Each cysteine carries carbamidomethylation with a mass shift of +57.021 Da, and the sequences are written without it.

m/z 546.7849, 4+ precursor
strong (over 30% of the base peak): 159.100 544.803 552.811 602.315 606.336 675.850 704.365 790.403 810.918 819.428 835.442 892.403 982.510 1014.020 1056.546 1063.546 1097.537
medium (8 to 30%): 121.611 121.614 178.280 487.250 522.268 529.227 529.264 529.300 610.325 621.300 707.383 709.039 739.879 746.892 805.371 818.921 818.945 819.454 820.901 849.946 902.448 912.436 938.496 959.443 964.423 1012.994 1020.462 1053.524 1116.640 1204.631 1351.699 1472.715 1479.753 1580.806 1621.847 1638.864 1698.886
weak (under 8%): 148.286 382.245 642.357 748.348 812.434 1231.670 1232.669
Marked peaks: 159.100 = z1 +R; 487.250 = z4 +DGR; 544.803 = z9^2+; 602.315 = z10^2+ +D; 675.850 = z11^2+ +F; 739.879 = z12^2+ +Q; 790.403 = z13^2+ +T; 902.448 = z15^2+ +SH; 704.365 = z18^3+ +LPP; 382.245 = c4; 606.336 = c6 +SH; 707.383 = c7 +T; 835.442 = c8 +Q; 982.510 = c9 +F; 1097.537 = c10 +D; 1472.715 = c13 +FVE; 1698.886 = c15 +LL; 849.946 = c15^2+; 1014.020 = c18^2+ +DGR; 1204.631 = z10+H; 1351.699 = z11+H; 1479.753 = z12+H; 1580.806 = z13+H
Rank 1: GLPPSHTQFDFVELLDGRR 99%
Modifications: none
Theoretical neutral mass: 2183.1124 Da
Mass error: -0.8 ppm
Matched intensity: 50%
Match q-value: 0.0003
From protein: Teneurin-4 (Tenm4, Q3UHK6)
Protein positions: 485-503
Protein's organism: Mus musculus
Neutral mass: 2183.110 Da

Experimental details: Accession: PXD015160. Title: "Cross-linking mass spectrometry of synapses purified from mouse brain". The analysed material came from Mus musculus. Experimental condition: material: hippocampal synaptosomes; treatment: DSSO cross-linking. Protease for the digest: trypsin. Mass spectrometer LTQ Orbitrap, fragmentation ETD.